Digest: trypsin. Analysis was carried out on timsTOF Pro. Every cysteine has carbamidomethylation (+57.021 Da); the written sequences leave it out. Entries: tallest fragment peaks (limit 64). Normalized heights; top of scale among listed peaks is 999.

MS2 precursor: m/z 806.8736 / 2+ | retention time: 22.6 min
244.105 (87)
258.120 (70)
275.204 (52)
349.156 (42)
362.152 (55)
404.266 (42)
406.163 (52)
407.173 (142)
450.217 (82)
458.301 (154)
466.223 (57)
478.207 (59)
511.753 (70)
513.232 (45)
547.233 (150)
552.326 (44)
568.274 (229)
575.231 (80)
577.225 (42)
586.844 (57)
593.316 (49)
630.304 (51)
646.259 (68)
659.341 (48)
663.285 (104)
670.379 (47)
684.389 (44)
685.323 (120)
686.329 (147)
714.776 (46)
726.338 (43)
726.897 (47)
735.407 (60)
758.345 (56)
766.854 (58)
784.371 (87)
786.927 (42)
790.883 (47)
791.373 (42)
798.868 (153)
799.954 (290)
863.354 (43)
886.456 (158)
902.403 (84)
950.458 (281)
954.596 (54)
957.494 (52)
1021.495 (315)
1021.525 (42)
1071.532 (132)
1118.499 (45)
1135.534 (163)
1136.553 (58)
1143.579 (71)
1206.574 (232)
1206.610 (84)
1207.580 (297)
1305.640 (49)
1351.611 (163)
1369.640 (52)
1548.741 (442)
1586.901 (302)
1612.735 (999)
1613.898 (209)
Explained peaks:
- b2, 244.105
- y2, 275.204
- b3, 407.173
- b4, 478.207
- y10++, 568.274
- b5-NH3, 575.231
- y5-NH3, 630.304
- b6-NH3, 646.259
- b6, 663.285
- y12++, 685.323
- y8-CH4SO, 886.456
- y8, 950.458
- y9-CH4SO, 957.494
- y9, 1021.495
- y10-NH3, 1118.499
- y10, 1135.534
- y11, 1206.574
- y11 M+1, 1207.580
- y12-CH4SO, 1305.640
- y12-H2O, 1351.611
- y12, 1369.640
- parent, 1612.735
Best match: GWYANAGM[Oxidation]VNEEKK
Estimated probability: 90%
Also possible: -
PTMs: oxidation on M8
Theoretical neutral mass: 1611.7351 Da
Precursor mass error: -1.5 ppm
Matched intensity: 50%
Bonds covered: 6 of 13
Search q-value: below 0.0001
Measured neutral mass: 1611.733 Da
Order taken from the database: G1-W2, G7-E12